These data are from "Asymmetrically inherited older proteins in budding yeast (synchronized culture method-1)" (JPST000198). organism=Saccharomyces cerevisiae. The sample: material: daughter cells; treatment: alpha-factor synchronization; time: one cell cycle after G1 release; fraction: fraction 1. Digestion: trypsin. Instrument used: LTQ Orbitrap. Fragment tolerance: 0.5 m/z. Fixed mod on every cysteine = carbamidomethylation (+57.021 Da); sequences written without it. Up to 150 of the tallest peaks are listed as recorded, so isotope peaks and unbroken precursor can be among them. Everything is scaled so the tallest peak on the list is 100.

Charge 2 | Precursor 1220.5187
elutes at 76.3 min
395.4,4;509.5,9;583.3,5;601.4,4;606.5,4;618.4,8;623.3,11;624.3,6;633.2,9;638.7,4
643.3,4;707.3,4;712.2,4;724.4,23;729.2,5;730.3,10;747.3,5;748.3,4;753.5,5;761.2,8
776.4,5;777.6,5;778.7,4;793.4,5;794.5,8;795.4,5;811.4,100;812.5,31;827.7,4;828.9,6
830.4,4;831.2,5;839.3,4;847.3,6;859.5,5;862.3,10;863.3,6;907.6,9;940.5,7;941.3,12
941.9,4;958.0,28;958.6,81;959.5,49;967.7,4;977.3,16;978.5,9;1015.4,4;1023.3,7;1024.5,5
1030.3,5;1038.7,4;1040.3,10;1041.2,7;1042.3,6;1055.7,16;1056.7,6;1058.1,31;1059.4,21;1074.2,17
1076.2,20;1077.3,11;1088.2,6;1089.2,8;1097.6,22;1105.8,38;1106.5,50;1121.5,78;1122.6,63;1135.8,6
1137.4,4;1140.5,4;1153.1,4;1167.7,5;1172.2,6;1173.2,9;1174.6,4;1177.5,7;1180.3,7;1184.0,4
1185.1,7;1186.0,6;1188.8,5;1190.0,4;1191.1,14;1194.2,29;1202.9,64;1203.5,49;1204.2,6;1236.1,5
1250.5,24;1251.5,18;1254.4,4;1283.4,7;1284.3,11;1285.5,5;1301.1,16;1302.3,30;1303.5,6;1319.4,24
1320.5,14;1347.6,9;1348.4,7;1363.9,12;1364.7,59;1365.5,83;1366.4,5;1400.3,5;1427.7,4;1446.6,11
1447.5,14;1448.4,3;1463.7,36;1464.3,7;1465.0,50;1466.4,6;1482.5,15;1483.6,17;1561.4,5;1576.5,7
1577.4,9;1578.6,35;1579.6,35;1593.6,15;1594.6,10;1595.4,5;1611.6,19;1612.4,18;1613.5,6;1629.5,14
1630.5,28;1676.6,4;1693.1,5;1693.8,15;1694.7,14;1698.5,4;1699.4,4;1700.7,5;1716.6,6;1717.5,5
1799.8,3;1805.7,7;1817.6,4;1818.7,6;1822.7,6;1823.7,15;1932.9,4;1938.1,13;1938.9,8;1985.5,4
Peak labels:
623.3,y5
724.4,y6
811.4,y7
958.6,y8
1121.5,y9
1250.5,y10
1364.7,y11
1463.7,y12
1578.6,y13
1693.8,y14
1822.7,y15
1055.7,y18++
1105.8,y19++
747.3,b7
862.3,b8
977.3,b9
1076.2,b10
1319.4,b12
1482.5,b13
1629.5,b14
1716.6,b15
1817.6,b16
707.3,y6-NH3
793.4,y7-H2O
940.5,y8-H2O
941.3,y8-NH3
1347.6,y11-NH3
1446.6,y12-NH3
1805.7,y15-NH3
729.2,b7-H2O
730.3,b7-NH3
1059.4,b10-NH3
1611.6,b14-H2O
1698.5,b15-H2O
812.5,y7 M+1
863.3,b8 M+1
959.5,y8 M+1
978.5,b9 M+1
1077.3,b10 M+1
1122.6,y9 M+1
1251.5,y10 M+1
1320.5,b12 M+1
1348.4,y11-NH3 M+1
1483.6,b13 M+1
1579.6,y13 M+1
1612.4,b14-H2O M+1
1694.7,y14 M+1
1717.5,b15 M+1
Best hit: TQTGDDEDDVNEYFSTNNLEK[Label:13C(6)]
Certainty: secure, 99%
Could also be: none
PTMs: a heavy SILAC label on K21
Molecular formula: C94[13C]6H148N26O45
Monoisotopic mass: 2439.0293 Da
Error: -2.6 ppm
Bond coverage: 13 of 20
Order taken from the database: T1-Q2, G4-D6, N17-K21